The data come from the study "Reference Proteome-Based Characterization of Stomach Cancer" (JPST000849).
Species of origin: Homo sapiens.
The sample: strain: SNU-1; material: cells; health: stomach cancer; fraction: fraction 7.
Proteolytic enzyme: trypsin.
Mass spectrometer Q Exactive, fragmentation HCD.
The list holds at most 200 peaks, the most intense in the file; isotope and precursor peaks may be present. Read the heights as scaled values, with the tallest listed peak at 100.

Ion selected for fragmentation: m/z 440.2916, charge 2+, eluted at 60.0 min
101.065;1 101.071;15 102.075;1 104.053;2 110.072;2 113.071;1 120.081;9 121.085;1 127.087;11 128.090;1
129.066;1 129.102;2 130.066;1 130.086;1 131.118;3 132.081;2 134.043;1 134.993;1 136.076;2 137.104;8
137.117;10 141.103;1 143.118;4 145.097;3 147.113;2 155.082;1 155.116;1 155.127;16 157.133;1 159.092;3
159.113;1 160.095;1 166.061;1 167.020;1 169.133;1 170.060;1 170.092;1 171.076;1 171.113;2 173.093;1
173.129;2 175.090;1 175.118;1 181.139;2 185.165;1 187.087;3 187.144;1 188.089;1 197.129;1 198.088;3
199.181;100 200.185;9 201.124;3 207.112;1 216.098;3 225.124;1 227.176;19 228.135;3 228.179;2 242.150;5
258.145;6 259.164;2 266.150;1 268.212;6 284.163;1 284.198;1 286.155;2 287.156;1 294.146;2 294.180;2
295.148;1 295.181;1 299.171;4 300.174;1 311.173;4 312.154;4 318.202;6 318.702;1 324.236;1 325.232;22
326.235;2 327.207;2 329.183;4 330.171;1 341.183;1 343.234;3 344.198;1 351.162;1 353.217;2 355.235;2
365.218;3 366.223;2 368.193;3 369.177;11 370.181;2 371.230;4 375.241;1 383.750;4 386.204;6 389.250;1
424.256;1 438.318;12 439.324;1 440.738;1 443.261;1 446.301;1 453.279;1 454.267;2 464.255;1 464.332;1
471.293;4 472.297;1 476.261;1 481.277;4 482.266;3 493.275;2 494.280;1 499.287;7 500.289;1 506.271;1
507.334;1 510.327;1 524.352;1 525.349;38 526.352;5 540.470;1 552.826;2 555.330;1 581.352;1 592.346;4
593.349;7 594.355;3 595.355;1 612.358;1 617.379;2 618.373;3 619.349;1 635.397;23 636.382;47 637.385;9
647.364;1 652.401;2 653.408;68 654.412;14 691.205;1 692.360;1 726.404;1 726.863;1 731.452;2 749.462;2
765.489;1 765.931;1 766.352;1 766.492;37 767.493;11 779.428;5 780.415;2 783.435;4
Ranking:
- LLQSLGLK[Label:13C(6)15N(2)] - 99%
PTMs: a heavy SILAC label on K8
Monoisotopic mass: 878.5681 Da
Intensity explained: 70%
Bonds covered: 7 of 7
Protein: Major vault protein (MVP, Q14764)
Measured neutral mass: 878.569 Da
Stretches of unproven order: none
Peak assignments: {"101.071": "imm(Q)", "102.075": "imm(Q) M+1", "137.117": "y1-H2O", "143.118": "internal LG-CO", "155.127": "y1", "171.113": "internal LG", "173.129": "internal SL-CO", "198.088": "internal QS-H2O", "199.181": "a2", "200.185": "a2 M+1", "201.124": "internal SL", "216.098": "internal QS", "227.176": "b2", "228.179": "b2 M+1", "242.150": "internal LQ", "258.145": "internal SLG", "268.212": "y2", "284.198": "internal LGL", "311.173": "internal LQS-H2O", "318.202": "y6-H2O²⁺", "318.702": "y6-H2O²⁺ M+1", "325.232": "y3", "326.235": "y3 M+1", "327.207": "y6²⁺", "329.183": "internal LQS", "355.235": "b3", "371.230": "internal SLGL", "383.750": "y7²⁺", "386.204": "internal QSLG", "424.256": "b4-H2O", "438.318": "y4", "439.324": "y4 M+1", "507.334": "y5-H2O", "525.349": "y5", "526.352": "y5 M+1", "635.397": "y6-H2O", "636.382": "y6-NH3", "637.385": "y6-NH3 M+1", "653.408": "y6", "654.412": "y6 M+1", "749.462": "y7-NH3", "766.492": "y7", "767.493": "y7 M+1"}